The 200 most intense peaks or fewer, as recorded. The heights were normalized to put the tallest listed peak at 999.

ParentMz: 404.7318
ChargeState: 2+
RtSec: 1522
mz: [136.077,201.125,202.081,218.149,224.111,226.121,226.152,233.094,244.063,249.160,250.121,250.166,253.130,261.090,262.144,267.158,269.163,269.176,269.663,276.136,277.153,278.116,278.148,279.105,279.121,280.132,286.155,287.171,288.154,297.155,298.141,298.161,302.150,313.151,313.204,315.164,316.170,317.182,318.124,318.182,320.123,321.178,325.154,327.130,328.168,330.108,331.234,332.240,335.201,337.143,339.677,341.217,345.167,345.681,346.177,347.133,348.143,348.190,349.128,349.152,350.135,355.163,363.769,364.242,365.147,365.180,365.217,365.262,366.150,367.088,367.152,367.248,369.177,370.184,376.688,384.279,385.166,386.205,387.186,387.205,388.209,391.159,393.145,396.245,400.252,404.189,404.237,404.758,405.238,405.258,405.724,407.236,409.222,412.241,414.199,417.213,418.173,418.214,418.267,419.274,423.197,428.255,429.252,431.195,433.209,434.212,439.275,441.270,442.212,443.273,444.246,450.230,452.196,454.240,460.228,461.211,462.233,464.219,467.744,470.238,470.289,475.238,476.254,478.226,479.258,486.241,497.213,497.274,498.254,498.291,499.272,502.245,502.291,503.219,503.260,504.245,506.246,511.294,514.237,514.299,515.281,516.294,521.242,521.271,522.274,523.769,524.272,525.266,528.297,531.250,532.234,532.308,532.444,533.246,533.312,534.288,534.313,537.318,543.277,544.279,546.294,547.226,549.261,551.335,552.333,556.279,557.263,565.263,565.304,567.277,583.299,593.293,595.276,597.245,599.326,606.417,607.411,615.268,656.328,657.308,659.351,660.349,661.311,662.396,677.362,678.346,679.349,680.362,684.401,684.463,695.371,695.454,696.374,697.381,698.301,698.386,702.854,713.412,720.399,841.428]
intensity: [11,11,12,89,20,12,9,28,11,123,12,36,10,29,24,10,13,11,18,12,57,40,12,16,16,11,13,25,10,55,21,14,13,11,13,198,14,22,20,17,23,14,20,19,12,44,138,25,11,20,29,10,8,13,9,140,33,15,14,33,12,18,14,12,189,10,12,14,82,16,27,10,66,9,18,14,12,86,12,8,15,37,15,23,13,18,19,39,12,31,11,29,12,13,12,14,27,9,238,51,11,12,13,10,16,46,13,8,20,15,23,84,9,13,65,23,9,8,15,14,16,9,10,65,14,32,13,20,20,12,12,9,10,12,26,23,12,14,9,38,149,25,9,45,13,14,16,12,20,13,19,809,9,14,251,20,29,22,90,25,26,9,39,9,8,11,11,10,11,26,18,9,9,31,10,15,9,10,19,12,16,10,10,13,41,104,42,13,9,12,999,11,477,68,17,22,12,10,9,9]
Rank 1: LYNSLAK [95%]
Modified residues: none
Calculated mass: 807.4491 Da
Mass error: -0.0 ppm
Share of listed intensity explained: 62%
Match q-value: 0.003
Order taken from the database: A6-K7
Labelled peaks: 136.077 is imm(Y); 201.125 is y2-17; 202.081 is internal-NS; 218.149 is y2; 249.160 is a2; 277.153 is b2; 297.155 is internal-NSL-18; 298.161 is internal-NSL-18+i; 315.164 is internal-NSL; 316.170 is internal-NSL+i; 331.234 is y3; 332.240 is y3+i; 339.677 is y6-17^2; 347.133 is internal-YNS-18; 348.190 is y6^2; 365.147 is internal-YNS; 386.205 is internal-NSLA; 387.205 is internal-NSLA+i; 400.252 is y4-18; 418.267 is y4; 419.274 is y4+i; 460.228 is b4-18; 461.211 is b4-17; 478.226 is b4; 514.299 is y5-18; 515.281 is y5-17; 532.308 is y5; 533.312 is y5+i; 534.313 is y5+2i; 677.362 is y6-18; 678.346 is y6-17; 679.349 is y6-17+i; 695.371 is y6; 696.374 is y6+i; 697.381 is y6+2i; 698.386 is y6+3i

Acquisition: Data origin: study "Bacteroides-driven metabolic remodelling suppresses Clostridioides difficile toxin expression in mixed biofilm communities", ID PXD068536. Sampled organism(s): Phocaeicola dorei CL02T00C15. Sample details: strain: CL02T00C15; medium: SAB+ broth. Enzyme: trypsin. Analysis was carried out on timsTOF Pro.